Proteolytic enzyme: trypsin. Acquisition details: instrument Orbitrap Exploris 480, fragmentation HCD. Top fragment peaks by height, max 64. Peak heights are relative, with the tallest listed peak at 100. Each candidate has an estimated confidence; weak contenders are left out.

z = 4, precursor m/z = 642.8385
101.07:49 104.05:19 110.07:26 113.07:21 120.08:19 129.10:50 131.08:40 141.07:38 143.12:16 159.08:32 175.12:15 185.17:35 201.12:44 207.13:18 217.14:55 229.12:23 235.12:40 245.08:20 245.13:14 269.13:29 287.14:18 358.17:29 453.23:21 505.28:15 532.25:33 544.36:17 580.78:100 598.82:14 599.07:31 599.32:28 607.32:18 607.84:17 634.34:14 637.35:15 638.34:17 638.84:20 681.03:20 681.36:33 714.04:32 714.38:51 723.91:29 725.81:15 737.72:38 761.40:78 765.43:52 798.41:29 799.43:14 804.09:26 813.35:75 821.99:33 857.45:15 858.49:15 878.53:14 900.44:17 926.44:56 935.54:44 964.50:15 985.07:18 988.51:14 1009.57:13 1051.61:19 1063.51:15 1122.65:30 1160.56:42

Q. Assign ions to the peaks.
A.
101.07: imm. Q
104.05: imm. M
110.07: imm. H
120.08: imm. F
131.08: a2
141.07: b2-H2O
159.08: b2
175.12: y1
201.12: internal IS
207.13: internal PH-CO
235.12: internal PH
269.13: b3-H2O
287.14: b3
358.17: b4
453.23: y3
532.25: y9++
580.78: y10++
638.34: precursor-H2O++++
681.03: y17+++
714.04: y18+++
737.72: y19+++
761.40: y20+++
804.09: y21+++
813.35: y7
857.45: y14++
926.44: y8
964.50: y16++
1063.51: y9
1160.56: y10

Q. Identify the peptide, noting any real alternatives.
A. GTQAAVLVDRFHIPHISTGDMFR, firm, 99%

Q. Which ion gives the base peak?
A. m/z 580.78 is identified as y10++, representing the last 10 residues (PHISTGDMFR), charge 2+.

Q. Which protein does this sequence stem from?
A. Adenylate kinase (adk, A0A8S0WEI5), residues 14 to 36.

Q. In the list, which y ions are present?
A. y1, y3, y7, y8, y9, y10, y14, y16, y17, y18, y19, y20 and y21.

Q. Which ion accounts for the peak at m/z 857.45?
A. Identity of m/z 857.45: y14++ - the last 14 residues (RFHIPHISTGDMFR), charge 2+.